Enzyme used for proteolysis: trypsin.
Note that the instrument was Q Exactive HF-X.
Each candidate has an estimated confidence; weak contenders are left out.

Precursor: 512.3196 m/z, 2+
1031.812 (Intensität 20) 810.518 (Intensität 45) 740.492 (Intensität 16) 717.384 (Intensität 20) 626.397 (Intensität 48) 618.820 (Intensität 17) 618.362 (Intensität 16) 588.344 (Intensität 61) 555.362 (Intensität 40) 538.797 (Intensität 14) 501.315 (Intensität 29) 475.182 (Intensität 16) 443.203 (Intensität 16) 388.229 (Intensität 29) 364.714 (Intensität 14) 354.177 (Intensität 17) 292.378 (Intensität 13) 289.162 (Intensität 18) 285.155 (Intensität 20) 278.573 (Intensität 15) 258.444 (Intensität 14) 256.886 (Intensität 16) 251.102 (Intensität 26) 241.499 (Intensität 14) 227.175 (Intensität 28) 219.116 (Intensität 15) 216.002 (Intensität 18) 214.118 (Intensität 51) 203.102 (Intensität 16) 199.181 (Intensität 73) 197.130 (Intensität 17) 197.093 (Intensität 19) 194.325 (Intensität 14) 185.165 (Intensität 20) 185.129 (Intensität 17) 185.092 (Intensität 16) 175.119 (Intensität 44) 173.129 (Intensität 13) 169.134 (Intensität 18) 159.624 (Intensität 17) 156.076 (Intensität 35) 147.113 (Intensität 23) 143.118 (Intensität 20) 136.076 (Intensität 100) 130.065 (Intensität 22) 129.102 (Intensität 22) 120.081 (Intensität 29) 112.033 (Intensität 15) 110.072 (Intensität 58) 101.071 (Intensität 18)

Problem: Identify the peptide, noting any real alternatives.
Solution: VNAIAPGLIR, probability 0.99

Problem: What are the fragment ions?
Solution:
175.119 y1
197.093 b2-NH3
214.118 b2
285.155 b3
555.362 y5
626.397 y6
810.518 y8